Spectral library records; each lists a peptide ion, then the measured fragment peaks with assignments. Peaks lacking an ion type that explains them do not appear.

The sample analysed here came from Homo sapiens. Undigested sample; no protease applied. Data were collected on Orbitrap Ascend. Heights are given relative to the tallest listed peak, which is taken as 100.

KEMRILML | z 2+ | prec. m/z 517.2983
132.102 | 5 = y1,
240.134 | 3 = b2-H2O,
263.142 | 4 = y2,
377.718 | 4 = b6-NH3^2+,
508.293 | 3 = precursor-H2O^2+,
641.341 | 2 = b5-NH3,
658.372 | 2 = b5,
743.457 | 4 = a6,
754.426 | 8 = b6-NH3,
771.453 | 27 = b6,
776.452 | 20 = y6,
885.463 | 7 = b7-NH3,
887.489 | 2 = y7-H2O,
905.495 | 42 = y7,
1033.590 | 100 = precursor
Probability: 99%

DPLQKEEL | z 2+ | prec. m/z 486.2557
132.102 | 28 = y1,
185.092 | 70 = a2,
213.087 | 27 = b2,
242.150 | 9 = int(LQ),
243.134 | 28 = y2-H2O,
308.162 | 10 = b3-H2O,
326.171 | 25 = b3,
339.203 | 6 = int(PLQ),
380.216 | 7 = y6^2+,
386.202 | 8 = int(QKE),
420.230 | 6 = y7-NH3^2+,
454.229 | 18 = b4,
499.288 | 12 = int(LQKE),
515.247 | 7 = int(QKEE),
518.283 | 49 = y4,
628.330 | 44 = y5-H2O,
629.316 | 48 = y5-NH3,
646.341 | 67 = y5,
693.357 | 10 = b6-H2O,
711.367 | 27 = b6,
759.425 | 67 = y6,
840.412 | 64 = b7,
856.474 | 100 = y7
Probability: 99%

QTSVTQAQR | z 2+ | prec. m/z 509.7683
175.119 | 10 = y1,
202.120 | 3 = a2,
212.103 | 6 = b2-H2O,
230.113 | 6 = b2,
303.178 | 6 = y2,
374.215 | 7 = y3,
502.275 | 9 = y4,
603.321 | 55 = y5,
789.422 | 39 = y7,
890.468 | 6 = y8,
1018.522 | 100 = precursor
Probability: 99%

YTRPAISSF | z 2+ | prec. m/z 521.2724
120.081 | 91 = immonium F,
136.076 | 27 = immonium Y,
166.086 | 70 = y1,
253.118 | 46 = y2,
395.217 | 11 = b7^2+,
421.220 | 16 = b3,
429.728 | 8 = b8-H2O^2+,
589.310 | 36 = b5,
674.401 | 35 = a6,
702.393 | 98 = b6,
759.423 | 8 = y7-H2O,
761.434 | 14 = a7,
771.414 | 44 = b7-H2O,
777.424 | 8 = y7,
789.425 | 100 = b7,
848.464 | 19 = a8,
858.446 | 23 = b8-H2O,
876.458 | 82 = b8
Probability: 99%